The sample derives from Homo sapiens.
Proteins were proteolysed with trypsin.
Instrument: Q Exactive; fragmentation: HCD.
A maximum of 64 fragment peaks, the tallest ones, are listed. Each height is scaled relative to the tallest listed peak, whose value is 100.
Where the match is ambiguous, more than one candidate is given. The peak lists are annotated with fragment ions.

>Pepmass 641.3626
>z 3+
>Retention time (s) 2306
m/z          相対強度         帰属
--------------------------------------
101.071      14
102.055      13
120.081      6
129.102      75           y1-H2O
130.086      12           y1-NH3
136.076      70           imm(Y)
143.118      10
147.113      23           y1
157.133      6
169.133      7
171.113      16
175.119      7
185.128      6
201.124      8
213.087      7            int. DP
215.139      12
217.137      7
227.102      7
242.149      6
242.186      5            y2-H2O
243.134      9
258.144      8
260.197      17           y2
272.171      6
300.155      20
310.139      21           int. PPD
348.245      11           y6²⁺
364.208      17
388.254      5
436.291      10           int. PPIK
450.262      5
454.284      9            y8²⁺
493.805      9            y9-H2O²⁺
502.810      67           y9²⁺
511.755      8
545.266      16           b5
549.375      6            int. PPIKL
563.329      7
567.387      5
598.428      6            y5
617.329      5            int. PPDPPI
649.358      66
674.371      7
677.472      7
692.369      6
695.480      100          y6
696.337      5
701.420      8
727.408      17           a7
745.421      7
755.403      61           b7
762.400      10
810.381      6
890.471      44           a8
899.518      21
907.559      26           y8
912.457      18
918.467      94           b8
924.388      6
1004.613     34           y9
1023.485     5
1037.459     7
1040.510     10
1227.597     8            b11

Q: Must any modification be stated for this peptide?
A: The answer is no.

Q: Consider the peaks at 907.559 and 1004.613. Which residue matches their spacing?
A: The two peaks differ by 97.054; this matches proline (P), residue mass 97.053.

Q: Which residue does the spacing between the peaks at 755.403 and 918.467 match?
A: A residue mass of 163.063, that of tyrosine (Y), matches the observed gap of 163.064.

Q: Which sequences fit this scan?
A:
#1 TTARDPIYPPDPPIKLK (prob. 0.99)

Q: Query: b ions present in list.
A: b5, b7, b8 and b11.

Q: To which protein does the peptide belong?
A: Titin (TTN, Q8WZ42), residues 16930 to 16946.